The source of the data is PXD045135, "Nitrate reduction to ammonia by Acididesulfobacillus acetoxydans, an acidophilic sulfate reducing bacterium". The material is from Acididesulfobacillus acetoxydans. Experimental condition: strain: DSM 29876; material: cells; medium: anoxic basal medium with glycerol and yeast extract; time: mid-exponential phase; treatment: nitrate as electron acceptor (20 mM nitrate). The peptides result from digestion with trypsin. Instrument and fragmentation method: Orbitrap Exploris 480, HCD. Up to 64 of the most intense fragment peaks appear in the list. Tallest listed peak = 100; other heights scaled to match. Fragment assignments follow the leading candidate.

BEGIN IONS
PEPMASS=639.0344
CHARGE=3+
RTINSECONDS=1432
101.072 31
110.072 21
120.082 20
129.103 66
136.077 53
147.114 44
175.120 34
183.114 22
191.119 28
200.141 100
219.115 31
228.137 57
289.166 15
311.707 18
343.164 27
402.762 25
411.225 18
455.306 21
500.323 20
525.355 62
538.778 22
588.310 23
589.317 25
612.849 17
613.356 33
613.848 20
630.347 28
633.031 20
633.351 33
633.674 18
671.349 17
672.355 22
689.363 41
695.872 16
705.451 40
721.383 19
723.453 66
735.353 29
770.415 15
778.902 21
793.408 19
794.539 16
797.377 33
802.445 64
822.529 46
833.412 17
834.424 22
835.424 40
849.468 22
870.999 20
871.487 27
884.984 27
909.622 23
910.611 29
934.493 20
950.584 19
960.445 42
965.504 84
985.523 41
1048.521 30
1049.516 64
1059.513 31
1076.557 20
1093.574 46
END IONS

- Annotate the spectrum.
  147.114 [y_1 +K], 689.363 [y_6], 802.445 [y_7 +L], 965.504 [y_8 +Y], 1093.574 [y_9 +Q], 695.872 [y_12(2+) +PTV], 525.355 [b_5], 311.707 [b_6(2+) +P], 723.453 [b_7 +T], 822.529 [b_8 +V], 950.584 [b_9 +Q], 849.468 [b_15(2+)], 884.984 [b_16(2+) +A], 129.103 [y_1-H2O], 200.141 [y_2-H2O], 671.349 [y_6-H2O], 1076.557 [y_9-NH3], 538.778 [y_9-NH3(2+)], 588.310 [y_10-NH3(2+)], 705.451 [b_7-H2O], 402.762 [b_8-H2O(2+)], 633.031 [p-H2O(3+)], 633.351 [p-NH3(3+)], 101.072 [Imm-Q], 136.077 [Imm-Y]

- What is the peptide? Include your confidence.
  IRAALPTVQYLEREGAK
How sure: 99%

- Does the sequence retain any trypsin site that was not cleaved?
  2, namely after R2 and R13.

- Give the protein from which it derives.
  Phosphoglycerate kinase (pgk, A0A8S0WDY2), residues 38 to 54.

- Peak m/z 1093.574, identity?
  The peak at m/z 1093.574 comes from y_9, that is, the last 9 residues (QYLEREGAK), charge 1+.